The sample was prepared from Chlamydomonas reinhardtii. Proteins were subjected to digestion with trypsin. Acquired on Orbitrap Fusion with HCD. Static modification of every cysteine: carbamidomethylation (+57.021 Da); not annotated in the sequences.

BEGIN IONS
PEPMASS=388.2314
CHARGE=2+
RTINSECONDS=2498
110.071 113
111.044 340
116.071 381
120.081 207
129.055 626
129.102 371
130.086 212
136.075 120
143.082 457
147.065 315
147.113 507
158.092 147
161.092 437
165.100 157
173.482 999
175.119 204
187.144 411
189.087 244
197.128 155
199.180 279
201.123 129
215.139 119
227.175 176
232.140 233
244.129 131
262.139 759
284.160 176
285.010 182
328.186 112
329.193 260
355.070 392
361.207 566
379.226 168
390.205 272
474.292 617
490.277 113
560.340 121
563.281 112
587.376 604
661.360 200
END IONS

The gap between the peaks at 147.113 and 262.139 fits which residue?
Gap 115.026: aspartate (D), residue mass 115.027.

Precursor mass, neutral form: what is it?
774.448 Da, where the mass equals 2 times (m/z − 1.00728).

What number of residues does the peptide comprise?
Number of residues: 7.

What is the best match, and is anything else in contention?
STLLVDK [firm, 99%]

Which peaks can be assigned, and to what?
y_1-H2O at 129.102 | y_1-NH3 at 130.086 | y_1 at 147.113 | a_2 at 161.092 | b_2 at 189.087 | y_2-H2O at 244.129 | y_2 at 262.139 | b_3-H2O at 284.160 | LVD internal at 328.186 | y_3 at 361.207 | precursor-H2O^2 at 379.226 | y_4 at 474.292 | y_5 at 587.376

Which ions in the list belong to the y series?
y1, y2, y3, y4 and y5.

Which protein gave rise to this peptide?
Geranylgeranyl transferase type-2 subunit beta (CHLRE_01g053500v5, A8HNP3), residues 15 to 21.

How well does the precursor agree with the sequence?
Theory gives m/z 388.2316; the error is then -0.6 ppm.

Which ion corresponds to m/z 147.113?
m/z 147.113 is assigned as y_1, that is, the last residue (K), charge 1+.